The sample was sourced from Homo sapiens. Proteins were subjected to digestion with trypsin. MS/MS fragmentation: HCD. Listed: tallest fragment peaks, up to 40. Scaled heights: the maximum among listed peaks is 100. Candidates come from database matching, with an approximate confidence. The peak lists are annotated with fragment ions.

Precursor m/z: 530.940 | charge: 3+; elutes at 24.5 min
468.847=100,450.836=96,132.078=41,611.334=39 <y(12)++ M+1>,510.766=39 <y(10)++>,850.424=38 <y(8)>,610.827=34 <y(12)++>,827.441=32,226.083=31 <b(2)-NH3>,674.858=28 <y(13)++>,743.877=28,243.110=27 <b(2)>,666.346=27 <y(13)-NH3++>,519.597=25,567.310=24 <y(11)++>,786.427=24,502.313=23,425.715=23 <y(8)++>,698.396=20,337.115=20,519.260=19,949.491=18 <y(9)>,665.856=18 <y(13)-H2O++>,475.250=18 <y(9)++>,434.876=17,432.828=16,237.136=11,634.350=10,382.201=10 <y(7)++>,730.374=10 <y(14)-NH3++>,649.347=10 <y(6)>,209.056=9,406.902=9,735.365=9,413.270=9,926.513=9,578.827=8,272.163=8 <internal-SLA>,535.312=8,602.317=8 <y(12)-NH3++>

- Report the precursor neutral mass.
  A neutral mass of 1589.798 Da follows from (m/z − 1.00728) × 3.

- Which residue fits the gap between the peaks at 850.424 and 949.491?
  The two peaks differ by 99.067; this matches valine (V), residue mass 99.068.

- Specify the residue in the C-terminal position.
  K, lysine.

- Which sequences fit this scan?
  NQQSLAVSNMGARSK
Confidence: 99%